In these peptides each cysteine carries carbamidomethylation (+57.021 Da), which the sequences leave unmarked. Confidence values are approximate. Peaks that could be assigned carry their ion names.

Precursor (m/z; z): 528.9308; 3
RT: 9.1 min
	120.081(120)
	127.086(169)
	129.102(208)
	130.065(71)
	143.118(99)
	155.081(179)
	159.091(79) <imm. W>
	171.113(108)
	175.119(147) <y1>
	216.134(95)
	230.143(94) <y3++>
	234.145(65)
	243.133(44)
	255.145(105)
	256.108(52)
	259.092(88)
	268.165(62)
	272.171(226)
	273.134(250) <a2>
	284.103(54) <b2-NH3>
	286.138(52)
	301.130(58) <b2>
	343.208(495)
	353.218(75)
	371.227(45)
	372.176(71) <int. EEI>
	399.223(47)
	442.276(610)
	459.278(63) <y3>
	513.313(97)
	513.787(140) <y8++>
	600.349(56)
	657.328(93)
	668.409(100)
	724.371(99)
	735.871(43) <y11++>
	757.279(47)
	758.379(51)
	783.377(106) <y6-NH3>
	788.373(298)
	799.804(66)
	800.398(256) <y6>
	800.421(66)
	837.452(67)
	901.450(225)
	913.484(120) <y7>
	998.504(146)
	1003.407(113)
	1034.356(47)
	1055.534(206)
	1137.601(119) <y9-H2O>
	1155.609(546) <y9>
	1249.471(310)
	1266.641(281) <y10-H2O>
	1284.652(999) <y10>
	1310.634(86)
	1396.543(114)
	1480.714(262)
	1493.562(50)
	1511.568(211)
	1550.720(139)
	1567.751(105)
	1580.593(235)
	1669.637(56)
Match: NWEEIIPEDQRR 99%
Calculated monoisotopic mass: 1583.7692 Da; Mass error: +0.9 ppm; Explained intensity: 35%; Bond coverage: 8 of 11; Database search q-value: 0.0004; Neutral mass: 1583.771 Da; Stretches of unproven order: P7-D9, Q10-R11

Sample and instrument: Digestion was done with trypsin. The spectra were recorded on Orbitrap Fusion Lumos.